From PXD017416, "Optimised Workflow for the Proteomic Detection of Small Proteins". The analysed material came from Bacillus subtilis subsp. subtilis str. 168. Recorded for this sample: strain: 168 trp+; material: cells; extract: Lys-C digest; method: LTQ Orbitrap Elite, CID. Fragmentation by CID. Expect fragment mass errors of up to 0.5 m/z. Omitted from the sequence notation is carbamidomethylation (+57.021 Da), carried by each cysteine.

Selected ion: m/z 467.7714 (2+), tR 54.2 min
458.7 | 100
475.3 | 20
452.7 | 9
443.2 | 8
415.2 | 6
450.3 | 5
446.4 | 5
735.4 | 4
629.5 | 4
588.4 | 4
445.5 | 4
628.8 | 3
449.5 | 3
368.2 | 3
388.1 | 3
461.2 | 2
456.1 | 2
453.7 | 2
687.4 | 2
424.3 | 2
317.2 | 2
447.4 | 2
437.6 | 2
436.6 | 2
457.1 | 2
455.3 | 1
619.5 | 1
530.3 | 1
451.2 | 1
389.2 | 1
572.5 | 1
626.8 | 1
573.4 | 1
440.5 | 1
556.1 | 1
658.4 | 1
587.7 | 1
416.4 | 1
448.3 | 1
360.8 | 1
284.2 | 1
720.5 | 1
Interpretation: QAFISAGLK
Match confidence: 99%
Competing matches: none in contention
Modifications: none; Formula: C43H71N11O12; Calculated mass: 933.5284 Da; Matched intensity: 65%; From protein: Diaminopimelate decarboxylase (lysA, P23630); Residues: 50-58; Protein's organism: Bacillus subtilis; Neutral mass: 933.528 Da; Order taken from the database: Q1-A2, A6-K9
Peak assignments:
ion	m/z
y7++	368.2
y4	388.1
b4-NH3	443.2
prec-H2O++	458.7
y5	475.3
y6	588.4
y7	735.4